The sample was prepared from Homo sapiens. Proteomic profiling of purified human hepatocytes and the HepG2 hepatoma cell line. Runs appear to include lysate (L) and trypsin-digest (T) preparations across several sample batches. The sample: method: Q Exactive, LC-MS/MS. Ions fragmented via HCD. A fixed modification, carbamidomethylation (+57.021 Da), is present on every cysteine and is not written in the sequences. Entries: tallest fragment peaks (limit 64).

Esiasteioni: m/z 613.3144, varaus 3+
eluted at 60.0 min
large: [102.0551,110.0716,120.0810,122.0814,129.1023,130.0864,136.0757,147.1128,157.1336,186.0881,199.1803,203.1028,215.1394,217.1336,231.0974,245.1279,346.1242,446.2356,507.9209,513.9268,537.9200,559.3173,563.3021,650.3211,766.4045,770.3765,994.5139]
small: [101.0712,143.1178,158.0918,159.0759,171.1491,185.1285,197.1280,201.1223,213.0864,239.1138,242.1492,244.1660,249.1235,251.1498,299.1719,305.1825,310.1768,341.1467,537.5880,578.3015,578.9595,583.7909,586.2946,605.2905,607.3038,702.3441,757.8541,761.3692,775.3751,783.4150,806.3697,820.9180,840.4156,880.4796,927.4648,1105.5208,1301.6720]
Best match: NAIHTFVQSGSHLAARE
Assignment confidence: 0.99
Modified residues: none
Cleavages seen: 8 of 16
Protein match: Catalase (CAT, P04040)
Protein's organism: Homo sapiens
Order not shown by the fragments: N1-A2, H4-T5, F6-V7, G10-H12, A14-E17
Interpreted peaks:
| m/z | ion |
|---|---|
| 101.07 | imm(Q) |
| 102.06 | imm(E) |
| 110.07 | imm(H) |
| 120.08 | imm(F) |
| 158.09 | a2 |
| 186.09 | b2 |
| 299.17 | b3 |
| 446.24 | y4 |
| 513.93 | y14^3+ |
| 559.32 | y5 |
| 607.30 | prec-H2O^3+ |
| 761.37 | y14-H2O^2+ |
| 770.38 | y14^2+ |
| 783.42 | b7 |
| 840.42 | y8 |
| 927.46 | y9 |
| 1301.67 | y12 |